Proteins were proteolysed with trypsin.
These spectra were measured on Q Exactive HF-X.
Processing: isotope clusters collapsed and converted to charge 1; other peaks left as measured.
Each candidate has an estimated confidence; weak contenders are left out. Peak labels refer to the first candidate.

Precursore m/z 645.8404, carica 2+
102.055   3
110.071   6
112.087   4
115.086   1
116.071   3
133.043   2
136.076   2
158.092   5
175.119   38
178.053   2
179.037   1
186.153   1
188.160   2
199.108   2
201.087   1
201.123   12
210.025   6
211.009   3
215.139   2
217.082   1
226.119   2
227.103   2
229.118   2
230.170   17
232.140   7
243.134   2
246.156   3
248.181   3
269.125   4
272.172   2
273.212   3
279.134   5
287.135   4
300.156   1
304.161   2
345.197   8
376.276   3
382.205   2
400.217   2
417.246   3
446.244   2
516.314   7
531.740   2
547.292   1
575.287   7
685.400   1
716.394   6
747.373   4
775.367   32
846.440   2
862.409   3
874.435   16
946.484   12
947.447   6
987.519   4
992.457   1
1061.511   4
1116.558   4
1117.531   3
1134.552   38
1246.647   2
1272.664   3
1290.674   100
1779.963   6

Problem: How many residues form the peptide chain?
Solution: 9 residues in total.

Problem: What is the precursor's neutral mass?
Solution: 1289.666 Da, which is the difference m/z − 1.00728 multiplied by 2.

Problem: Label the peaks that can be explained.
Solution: 175.119 = y1 +R | 304.161 = y2 +E | 417.246 = y3 +L | 516.314 = y4 +V | 716.394 = y6 +AE | 946.484 = y8 +TE | 345.197 = b1 +[+229.1629]-D | 446.244 = b2 +T | 575.287 = b3 +E | 775.367 = b5 +AE | 874.435 = b6 +V | 987.519 = b7 +L | 1116.558 = b8 +E | 158.092 = y1-NH3 | 287.135 = y2-NH3 | 400.217 = y3-NH3 | 547.292 = a3 | 747.373 = a5 | 846.440 = a6 | 1290.674 = precursor | 300.156 = int AEV | 102.055 = immonium E | 112.087 = immonium R-NH3 | 230.170 = tag ion

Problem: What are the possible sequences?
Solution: [+229.1629]-DTEAEVLER, 99%